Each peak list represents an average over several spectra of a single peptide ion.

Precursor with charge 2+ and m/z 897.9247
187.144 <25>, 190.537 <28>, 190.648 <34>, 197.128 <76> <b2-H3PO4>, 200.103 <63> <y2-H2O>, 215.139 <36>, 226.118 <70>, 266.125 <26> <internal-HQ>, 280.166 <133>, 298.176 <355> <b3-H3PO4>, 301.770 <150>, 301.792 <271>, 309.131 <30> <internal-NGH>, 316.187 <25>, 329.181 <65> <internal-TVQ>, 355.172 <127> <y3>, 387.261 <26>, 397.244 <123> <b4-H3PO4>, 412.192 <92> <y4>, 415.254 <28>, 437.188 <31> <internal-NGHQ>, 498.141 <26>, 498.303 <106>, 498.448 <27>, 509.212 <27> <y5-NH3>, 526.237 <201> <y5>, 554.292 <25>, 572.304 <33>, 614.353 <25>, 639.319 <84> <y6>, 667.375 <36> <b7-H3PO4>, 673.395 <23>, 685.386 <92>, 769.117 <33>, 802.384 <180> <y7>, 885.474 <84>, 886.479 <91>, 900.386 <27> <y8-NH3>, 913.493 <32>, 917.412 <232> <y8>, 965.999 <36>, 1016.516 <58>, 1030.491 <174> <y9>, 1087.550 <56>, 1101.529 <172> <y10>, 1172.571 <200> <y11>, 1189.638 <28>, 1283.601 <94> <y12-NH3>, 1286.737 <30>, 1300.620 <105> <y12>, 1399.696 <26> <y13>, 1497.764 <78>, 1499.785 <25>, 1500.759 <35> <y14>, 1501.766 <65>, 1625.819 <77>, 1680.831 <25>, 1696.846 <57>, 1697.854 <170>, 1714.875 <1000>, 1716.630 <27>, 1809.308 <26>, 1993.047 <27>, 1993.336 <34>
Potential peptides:
1. IT(+79.97)TVQAAIDYINGHQA (confidence 60%)
2. ITT(+79.97)VQAAIDYINGHQA (confidence 40%)

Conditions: Organism: Escherichia coli. Note that fragmentation was by HCD.